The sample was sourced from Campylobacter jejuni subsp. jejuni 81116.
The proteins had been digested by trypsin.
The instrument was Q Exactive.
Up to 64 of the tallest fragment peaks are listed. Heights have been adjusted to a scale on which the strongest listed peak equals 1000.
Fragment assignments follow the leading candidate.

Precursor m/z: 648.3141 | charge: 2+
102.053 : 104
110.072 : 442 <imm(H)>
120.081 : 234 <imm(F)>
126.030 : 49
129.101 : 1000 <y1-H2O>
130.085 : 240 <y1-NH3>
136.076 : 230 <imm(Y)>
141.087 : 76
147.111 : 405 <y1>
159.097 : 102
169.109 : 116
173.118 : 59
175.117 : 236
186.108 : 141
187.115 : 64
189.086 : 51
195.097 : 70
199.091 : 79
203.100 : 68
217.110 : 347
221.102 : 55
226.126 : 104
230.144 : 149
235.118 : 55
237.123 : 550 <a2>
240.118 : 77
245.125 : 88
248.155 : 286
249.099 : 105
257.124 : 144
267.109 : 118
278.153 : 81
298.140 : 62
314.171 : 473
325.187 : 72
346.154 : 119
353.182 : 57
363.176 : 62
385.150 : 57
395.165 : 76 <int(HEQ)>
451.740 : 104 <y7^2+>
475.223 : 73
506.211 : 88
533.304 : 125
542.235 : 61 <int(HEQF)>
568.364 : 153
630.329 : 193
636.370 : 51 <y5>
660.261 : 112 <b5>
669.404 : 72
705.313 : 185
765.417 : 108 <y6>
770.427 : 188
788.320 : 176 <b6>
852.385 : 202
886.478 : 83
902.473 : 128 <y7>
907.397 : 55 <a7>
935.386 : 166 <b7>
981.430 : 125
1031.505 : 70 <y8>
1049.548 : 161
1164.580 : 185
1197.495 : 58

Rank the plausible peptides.
TYEHEQFITK 0.99
Probably co-isolated: VSEEFTEENGR (2+), giving 175.117 (y1), 475.223 (y4), 705.313 (y6), 852.385 (y7), 981.430 (y8), 1197.495 (y10)